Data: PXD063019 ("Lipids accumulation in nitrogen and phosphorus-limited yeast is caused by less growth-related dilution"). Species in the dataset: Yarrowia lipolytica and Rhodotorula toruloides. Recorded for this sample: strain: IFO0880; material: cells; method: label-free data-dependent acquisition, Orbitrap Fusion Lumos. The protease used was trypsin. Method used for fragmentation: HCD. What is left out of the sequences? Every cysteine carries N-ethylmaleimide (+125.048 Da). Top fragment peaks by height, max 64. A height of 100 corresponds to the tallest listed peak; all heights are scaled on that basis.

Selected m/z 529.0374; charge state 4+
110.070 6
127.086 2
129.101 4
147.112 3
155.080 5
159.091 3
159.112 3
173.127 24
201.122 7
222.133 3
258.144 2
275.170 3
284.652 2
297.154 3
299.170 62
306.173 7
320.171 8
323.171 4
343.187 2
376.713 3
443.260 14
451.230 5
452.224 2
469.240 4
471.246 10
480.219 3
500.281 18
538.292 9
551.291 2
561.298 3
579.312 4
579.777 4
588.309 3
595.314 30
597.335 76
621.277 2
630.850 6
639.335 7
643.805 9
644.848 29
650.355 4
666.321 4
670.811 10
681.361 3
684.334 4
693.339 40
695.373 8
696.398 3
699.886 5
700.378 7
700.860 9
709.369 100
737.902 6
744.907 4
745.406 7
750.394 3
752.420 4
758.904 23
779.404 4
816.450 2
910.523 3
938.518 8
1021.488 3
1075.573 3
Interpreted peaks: 147.112 = y1 +K | 275.170 = y2 +Q | 443.260 = y4 +PA | 222.133 = y4++ | 500.281 = y5 +G | 597.335 = y6 +P | 299.170 = y6++ | 696.398 = y7 +V | 588.309 = y11++ | 681.361 = y13++ +SV | 737.902 = y14++ +L | 343.187 = b2 +WR | 471.246 = b3 +Q | 284.652 = b4++ +P | 639.335 = b5 +A | 320.171 = b5++ | 752.420 = b6 +L | 376.713 = b6++ | 938.518 = b8 +SV | 1075.573 = b9 +H | 538.292 = b9++ | 595.314 = b10++ +N | 644.848 = b11++ +V | 709.369 = b12++ +E | 758.904 = b13++ +V | 129.101 = y1-H2O | 258.144 = y2-NH3 | 700.860 = b12-NH3++ | 750.394 = b13-NH3++ | 910.523 = a8 | 127.086 = internal PG-CO | 155.080 = internal PG | 173.127 = internal LS-CO | 201.122 = internal LS | 297.154 = internal QPA | 323.171 = internal PGPA | 451.230 = internal PGPAQ | 480.219 = internal HNVE | 110.070 = imm. H | 159.091 = imm. W
Call: WRQPALSVHNVEVPGPAQK
Probability correct: 99%
Mods: none
Precursor mass error: -1.1 ppm
Share of listed intensity explained: 78%
Backbone bonds with an ion: 15 of 18
Observed mass: 2112.120 Da